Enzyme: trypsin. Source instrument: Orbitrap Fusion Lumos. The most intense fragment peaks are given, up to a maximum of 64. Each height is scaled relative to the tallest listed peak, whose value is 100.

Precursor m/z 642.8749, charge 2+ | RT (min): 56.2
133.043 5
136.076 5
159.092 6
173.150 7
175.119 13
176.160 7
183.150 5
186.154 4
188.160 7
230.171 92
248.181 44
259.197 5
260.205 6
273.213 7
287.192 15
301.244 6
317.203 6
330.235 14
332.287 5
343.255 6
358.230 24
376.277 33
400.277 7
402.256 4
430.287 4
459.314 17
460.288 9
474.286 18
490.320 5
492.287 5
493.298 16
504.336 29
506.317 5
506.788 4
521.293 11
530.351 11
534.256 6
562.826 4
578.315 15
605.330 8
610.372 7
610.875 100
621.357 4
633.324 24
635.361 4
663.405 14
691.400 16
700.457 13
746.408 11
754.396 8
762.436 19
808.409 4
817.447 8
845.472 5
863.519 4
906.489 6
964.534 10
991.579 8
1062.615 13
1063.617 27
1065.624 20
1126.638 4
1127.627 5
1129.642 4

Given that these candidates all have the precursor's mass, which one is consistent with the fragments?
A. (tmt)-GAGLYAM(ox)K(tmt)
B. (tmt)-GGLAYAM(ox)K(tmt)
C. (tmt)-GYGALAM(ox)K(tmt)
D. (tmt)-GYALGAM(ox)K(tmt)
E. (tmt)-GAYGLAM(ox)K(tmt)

Answer: E ((tmt)-GAYGLAM(ox)K(tmt)).

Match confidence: near certain
Ions assigned:
ion	m/z
y1	376.277
b1	287.192
b2	358.230
b3	521.293
b4	578.315
b5	691.400
b6	762.436
y2-64	459.314
y3-64	530.351
y5-64	700.457
y6-64	863.519
b7-64	845.472
a1	259.197
a2	330.235
a3	493.298
a5	663.405
parent-64^2	610.875
imm(Y)	136.076
whole tag	230.171